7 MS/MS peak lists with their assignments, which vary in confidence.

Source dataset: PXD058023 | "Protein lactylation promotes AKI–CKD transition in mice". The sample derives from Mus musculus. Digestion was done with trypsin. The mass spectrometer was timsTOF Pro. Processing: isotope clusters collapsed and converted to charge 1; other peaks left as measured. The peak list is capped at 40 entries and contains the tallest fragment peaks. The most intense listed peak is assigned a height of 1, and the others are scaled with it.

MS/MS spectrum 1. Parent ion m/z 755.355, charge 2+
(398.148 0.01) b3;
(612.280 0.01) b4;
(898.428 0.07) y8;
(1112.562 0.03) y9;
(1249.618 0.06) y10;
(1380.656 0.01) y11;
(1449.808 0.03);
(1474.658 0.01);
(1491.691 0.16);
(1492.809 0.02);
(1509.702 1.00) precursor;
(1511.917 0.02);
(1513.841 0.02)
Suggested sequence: EMHK(hib)SGYLSSER 40%

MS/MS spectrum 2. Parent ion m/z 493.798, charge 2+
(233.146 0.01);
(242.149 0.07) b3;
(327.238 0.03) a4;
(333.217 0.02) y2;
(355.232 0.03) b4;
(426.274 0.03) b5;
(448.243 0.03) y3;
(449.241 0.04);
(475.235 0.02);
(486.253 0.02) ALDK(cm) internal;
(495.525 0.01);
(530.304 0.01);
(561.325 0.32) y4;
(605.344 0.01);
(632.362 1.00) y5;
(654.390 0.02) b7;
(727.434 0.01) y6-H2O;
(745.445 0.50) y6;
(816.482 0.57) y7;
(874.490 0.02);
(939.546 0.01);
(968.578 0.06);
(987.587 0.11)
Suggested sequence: GLAIALDK(cm)K 70%; alternatively GLAIALDKK(cm) 5%

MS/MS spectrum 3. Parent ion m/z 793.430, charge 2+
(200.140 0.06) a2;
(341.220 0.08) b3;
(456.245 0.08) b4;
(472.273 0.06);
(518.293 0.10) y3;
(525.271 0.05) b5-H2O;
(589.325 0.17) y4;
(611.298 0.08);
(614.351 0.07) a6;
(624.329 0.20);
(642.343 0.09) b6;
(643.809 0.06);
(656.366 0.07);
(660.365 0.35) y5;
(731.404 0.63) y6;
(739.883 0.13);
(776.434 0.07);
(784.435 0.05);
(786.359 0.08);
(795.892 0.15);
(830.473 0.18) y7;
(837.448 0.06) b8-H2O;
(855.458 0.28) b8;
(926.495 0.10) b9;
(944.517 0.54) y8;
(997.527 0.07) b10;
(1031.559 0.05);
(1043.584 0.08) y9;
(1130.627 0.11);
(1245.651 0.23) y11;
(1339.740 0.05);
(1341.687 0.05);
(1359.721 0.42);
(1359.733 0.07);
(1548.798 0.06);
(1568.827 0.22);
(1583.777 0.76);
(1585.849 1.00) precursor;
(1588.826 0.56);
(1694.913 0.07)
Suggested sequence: NILDSVNVAAAEK(hib)R 90%
PTMs: hydroxyisobutyrylation on K13 | Molecular formula: C67H116N20O24 | Matched intensity: 56%

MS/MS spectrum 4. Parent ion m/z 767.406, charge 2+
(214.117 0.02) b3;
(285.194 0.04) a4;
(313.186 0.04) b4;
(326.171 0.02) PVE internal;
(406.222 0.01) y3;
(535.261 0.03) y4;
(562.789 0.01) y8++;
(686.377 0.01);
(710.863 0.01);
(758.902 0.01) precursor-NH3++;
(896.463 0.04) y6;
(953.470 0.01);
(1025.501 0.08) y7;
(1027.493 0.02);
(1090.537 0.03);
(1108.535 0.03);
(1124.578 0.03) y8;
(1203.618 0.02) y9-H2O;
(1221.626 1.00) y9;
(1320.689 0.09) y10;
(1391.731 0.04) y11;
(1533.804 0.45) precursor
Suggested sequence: AAAVPVEFK(hib)EHHL 90%
PTMs: hydroxyisobutyrylation on K9 | Molecular formula: C71H108N18O20 | Matched intensity: 94%

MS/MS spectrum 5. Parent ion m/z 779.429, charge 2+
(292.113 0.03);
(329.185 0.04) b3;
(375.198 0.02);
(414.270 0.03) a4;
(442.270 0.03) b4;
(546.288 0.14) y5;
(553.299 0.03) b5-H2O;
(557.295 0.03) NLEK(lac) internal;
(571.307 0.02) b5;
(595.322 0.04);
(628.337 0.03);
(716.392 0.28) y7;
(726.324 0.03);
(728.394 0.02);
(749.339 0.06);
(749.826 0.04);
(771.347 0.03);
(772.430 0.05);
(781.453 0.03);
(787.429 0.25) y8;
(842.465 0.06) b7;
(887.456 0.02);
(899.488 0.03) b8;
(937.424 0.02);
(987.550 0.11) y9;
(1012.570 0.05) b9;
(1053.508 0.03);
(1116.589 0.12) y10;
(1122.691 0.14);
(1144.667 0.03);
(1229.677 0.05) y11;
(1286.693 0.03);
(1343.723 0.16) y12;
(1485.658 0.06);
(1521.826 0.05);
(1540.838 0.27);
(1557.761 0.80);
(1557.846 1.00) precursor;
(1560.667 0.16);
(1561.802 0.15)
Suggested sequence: TLNLEK(lac)AGISTNPK 90%
PTMs: lactylation on K6 | Molecular formula: C67H116N18O24 | Matched intensity: 53%

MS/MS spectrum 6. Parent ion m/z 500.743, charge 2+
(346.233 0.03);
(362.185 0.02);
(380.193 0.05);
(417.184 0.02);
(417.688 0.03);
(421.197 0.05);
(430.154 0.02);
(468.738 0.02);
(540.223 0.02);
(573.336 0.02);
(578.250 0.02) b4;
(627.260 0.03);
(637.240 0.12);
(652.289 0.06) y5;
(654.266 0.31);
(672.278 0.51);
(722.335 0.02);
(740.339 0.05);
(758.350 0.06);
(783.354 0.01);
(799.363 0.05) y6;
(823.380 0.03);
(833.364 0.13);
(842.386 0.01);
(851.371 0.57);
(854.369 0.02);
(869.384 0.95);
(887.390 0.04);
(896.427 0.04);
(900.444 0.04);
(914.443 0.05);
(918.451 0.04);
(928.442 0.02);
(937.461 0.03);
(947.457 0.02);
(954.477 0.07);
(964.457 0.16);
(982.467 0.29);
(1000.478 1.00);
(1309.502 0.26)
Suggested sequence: K(lac)FDDFQK via the M+1 peak 40%

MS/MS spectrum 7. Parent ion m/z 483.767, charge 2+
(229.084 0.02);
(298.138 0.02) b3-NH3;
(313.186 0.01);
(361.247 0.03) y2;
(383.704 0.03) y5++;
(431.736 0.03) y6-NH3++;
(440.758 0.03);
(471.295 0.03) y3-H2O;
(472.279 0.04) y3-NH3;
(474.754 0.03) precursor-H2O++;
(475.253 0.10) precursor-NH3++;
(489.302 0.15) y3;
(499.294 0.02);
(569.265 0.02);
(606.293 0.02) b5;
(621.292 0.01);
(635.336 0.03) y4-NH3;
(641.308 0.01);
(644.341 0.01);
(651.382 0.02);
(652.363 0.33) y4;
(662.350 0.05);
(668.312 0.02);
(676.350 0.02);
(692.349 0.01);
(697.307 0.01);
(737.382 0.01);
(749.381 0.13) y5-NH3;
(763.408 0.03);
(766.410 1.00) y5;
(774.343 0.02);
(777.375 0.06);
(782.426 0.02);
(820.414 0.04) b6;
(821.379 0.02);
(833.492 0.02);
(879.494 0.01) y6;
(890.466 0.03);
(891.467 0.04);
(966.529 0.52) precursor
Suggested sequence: SLNYQK(hib)K 85%
PTMs: hydroxyisobutyrylation on K6 | Molecular formula: C43H71N11O14 | Matched intensity: 84%